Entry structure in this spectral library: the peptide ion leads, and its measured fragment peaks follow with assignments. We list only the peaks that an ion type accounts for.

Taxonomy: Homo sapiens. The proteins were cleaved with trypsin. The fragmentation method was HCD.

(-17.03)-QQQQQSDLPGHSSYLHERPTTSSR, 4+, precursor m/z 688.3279
101.071 21 Imm-Q
110.071 16 Imm-H
127.087 3 internal PG-CO
136.076 24 Imm-Y
155.081 4 internal PG
175.119 11 y1
212.103 12 a2
222.087 6 b2-H2O
240.097 49 b2
257.124 14 internal QQ
331.125 5 internal QSD
351.129 19 b3-NH3
368.156 37 b3
385.181 7 internal QQQ
402.720 4 y7++
496.217 6 b4
535.772 4 y9++
553.272 24 y14+++
572.274 6 y15+++
604.630 100 y16+++
607.254 4 b5-NH3
615.784 12 b11++
642.323 25 y17+++
680.667 5 y18+++
709.677 19 y19+++
710.010 31 y19+++ M+1
717.356 12 y12++
752.359 4 y20+++
760.872 40 y13++
829.401 15 y14++
857.916 24 y15++
897.925 6 y16-NH3++
900.393 5 b16-H2O++
906.443 78 y16++
954.456 4 y17-NH3++
962.977 12 y17++
1064.003 7 y19++
ID confidence: 99%

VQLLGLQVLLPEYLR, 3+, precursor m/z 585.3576
175.119 1 y1
211.108 1 b2-NH3
228.134 9 b2
339.185 23 y5++
341.218 5 b3
395.726 4 y6++
451.268 4 y3
454.307 1 b4
511.324 6 b5
580.312 3 y4
596.413 1 a6
624.407 9 b6
660.334 1 y5-NH3
677.362 100 y5
752.467 17 b7
790.447 26 y6
834.515 3 b8-NH3
851.535 23 b8
903.529 16 y7
964.625 11 b9
1002.601 8 y8
ID confidence: 99%

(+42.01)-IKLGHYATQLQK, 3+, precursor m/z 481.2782
110.071 6 Imm-H
129.102 34 y1-H2O
130.087 9 y1-NH3
136.076 50 Imm-Y
147.113 28 y1
230.115 5 internal TQ
235.107 9 internal YA
275.172 8 y2
284.198 50 b2
296.185 26 b5++
308.172 7 internal LGH
377.717 13 b6++
413.237 8 b7++
475.274 12 precursor-H2O+++
475.605 25 precursor-NH3+++
494.767 28 y8++
518.782 9 b9-H2O++
519.284 11 b9-H2O++ M+1
523.279 11 y9++
527.790 16 b9++
563.365 12 a5
571.311 11 y10-NH3++
579.819 100 y10++
584.326 11 b10++
591.362 34 b5
617.363 33 y5
688.399 38 y6
851.461 34 y7
ID confidence: 99%